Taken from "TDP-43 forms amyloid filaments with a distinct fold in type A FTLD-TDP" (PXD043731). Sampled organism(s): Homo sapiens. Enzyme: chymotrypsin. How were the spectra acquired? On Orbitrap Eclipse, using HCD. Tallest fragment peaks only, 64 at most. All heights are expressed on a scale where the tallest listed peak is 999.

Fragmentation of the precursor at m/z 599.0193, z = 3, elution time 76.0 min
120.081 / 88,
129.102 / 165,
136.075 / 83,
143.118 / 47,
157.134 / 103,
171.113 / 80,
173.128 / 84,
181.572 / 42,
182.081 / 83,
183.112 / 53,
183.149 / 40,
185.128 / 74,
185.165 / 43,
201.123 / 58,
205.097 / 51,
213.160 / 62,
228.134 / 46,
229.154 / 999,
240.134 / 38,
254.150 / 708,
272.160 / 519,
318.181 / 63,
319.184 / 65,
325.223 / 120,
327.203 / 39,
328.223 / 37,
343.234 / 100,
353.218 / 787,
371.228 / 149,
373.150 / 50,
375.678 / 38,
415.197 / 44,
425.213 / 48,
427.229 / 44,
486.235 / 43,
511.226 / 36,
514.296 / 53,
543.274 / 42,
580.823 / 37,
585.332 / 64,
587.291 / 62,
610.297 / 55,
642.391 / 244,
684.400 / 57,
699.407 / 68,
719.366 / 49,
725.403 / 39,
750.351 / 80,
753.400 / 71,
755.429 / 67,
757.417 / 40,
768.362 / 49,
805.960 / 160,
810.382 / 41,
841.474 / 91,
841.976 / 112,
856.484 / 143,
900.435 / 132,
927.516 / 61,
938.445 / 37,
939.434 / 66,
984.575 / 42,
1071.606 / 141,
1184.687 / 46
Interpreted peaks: 157.134 (a2), 185.128 (b2), 514.296 (y4), 585.332 (y5), 684.400 (y6), 699.407 (y14++), 755.429 (y7), 805.960 (y17++), 841.474 (y18++), 841.976 (y18++ 13C), 856.484 (y8), 984.575 (y9), 1071.606 (y10), 1184.687 (y11)
Peptide call: LAGGVAAAISKTAVAPIER
Conf.: firm, 99%
Calculated mass: 1794.0363 Da
Precursor error: -0.1 ppm
Bonds covered: 11 of 18
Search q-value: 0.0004
Species: Homo sapiens
Order not fixed by the main ion series: G3-V5, P16-R19